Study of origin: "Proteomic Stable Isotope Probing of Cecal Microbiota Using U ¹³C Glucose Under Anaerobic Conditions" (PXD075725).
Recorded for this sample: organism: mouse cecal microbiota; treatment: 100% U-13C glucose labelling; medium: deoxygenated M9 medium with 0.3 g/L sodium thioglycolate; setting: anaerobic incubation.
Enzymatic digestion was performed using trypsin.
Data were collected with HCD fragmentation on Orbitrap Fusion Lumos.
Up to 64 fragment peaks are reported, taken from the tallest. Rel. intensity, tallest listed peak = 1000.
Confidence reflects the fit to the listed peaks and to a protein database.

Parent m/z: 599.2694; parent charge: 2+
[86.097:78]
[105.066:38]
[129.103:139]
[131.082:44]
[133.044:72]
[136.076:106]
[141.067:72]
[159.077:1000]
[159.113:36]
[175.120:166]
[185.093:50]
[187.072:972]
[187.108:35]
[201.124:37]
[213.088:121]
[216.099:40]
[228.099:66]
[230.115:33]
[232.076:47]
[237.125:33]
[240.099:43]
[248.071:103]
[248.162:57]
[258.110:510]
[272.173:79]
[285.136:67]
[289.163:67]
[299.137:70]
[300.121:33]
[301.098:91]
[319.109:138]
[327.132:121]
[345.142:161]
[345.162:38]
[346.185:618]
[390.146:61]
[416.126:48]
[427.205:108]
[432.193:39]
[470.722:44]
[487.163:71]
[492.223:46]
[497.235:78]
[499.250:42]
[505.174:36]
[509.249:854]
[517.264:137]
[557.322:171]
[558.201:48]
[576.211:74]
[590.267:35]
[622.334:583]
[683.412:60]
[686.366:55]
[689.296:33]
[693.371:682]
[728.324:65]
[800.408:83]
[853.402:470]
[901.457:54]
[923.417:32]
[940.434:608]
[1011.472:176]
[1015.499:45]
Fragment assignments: 175.120 y1 +R | 289.163 y2 +N | 346.185 y3 +G | 509.249 y4 +Y | 622.334 y5 +L | 693.371 y6 +A | 853.402 y7 +C(cam) | 427.205 y7++ | 940.434 y8 +S | 470.722 y8++ | 1011.472 y9 +A | 187.072 b2 +DA | 258.110 b3 +A | 345.142 b4 +S | 505.174 b5 +C(cam) | 576.211 b6 +A | 689.296 b7 +L | 492.223 y4-NH3 | 923.417 y8-NH3 | 497.235 y9-H2O++ | 240.099 b3-H2O | 327.132 b4-H2O | 487.163 b5-H2O | 558.201 b6-H2O | 159.077 a2 | 230.115 a3 | 590.267 precursor-H2O++ | 232.076 internal C(cam)A | 248.071 internal SC(cam) | 301.098 internal ASC(cam)-H2O | 319.109 internal ASC(cam) | 345.162 internal C(cam)AL | 390.146 internal AASC(cam) | 432.193 internal SC(cam)AL | 86.097 L/I immonium | 133.044 C(cam) immonium | 136.076 Y immonium
Candidates, best first: {"DAASC(cam)ALYGNR": 0.99}
Mods: carbamidomethylation on C5; Monoisotopic mass: 1196.5244 Da; Error: -0.1 ppm; Backbone bonds with an ion: 9 of 10; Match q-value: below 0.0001; Precursor neutral mass: 1196.524 Da; Order not shown by the fragments: D1-A2